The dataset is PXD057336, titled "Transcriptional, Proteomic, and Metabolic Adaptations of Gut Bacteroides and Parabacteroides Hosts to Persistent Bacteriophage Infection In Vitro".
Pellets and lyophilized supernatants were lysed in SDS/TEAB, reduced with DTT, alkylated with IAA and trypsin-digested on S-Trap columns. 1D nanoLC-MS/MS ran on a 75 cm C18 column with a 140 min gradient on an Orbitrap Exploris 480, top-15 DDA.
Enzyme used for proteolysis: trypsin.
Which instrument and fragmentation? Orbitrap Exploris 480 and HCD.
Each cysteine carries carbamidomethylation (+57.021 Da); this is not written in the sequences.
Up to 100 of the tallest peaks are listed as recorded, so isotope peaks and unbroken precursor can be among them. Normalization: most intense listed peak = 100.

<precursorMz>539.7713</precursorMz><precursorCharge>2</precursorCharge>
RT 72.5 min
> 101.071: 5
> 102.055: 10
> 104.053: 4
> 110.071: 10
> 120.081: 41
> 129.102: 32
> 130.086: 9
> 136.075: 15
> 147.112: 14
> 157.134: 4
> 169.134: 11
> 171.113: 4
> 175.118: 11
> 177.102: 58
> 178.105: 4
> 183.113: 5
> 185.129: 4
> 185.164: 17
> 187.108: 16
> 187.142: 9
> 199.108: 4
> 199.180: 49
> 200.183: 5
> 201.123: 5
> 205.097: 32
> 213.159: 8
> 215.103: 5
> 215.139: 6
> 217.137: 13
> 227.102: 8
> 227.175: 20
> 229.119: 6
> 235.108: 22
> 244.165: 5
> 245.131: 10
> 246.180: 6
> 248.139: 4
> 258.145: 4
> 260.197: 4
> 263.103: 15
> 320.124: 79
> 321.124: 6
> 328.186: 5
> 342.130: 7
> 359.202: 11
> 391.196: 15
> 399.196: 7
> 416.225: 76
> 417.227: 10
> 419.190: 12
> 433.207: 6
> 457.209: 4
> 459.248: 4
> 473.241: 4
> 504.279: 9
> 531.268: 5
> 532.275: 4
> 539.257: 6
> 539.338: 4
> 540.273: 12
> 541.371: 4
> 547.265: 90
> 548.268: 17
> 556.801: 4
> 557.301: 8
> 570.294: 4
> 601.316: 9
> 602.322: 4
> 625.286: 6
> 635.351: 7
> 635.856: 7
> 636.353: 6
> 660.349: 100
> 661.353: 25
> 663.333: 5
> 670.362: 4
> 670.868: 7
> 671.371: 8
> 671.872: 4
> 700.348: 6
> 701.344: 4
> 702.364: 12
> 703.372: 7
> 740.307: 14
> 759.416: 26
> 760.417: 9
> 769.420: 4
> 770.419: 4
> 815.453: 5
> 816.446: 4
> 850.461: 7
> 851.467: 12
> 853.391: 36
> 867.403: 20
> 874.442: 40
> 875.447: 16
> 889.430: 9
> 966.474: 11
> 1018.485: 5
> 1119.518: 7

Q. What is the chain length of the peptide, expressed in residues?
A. 10 residues in total.

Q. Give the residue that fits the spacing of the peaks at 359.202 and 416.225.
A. The two peaks differ by 57.023; this matches glycine (G), residue mass 57.021.

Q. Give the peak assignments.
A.
y_1 +R: 175.118
y_3 +PS: 359.202
y_4 +G: 416.225
y_5 +M: 547.265
y_6 +L: 660.349
y_7 +V: 759.416
y_8 +D: 874.442
b_2 +GF: 205.097
b_3 +D: 320.124
b_4 +V: 419.190
y_4-NH3: 399.196
a_2: 177.102
a_4: 391.196
int(VL-CO): 185.164
int(DV-CO): 187.108
int(VL): 213.159
int(DV): 215.103
int(LM-CO): 217.137
int(FD-CO): 235.108
int(LM): 245.131
int(FD): 263.103
int(DVL): 328.186
imm M: 104.053
imm F: 120.081
a_2 isotope: 178.105
b_3 isotope: 321.124
y_4 isotope: 417.227
y_5 isotope: 548.268
y_6 isotope: 661.353
y_7 isotope: 760.417
y_8 isotope: 875.447

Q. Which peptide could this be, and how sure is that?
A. {"GFDVLMGPSR": "confident"}
Another precursor seems to contribute: IGDTLTEGEMLHFR, 3+, precursor 540.27. Ions: b_2 171.113, y_3 459.248, b_6 601.316, y_5 703.372, y_7 889.430, y_9 1119.518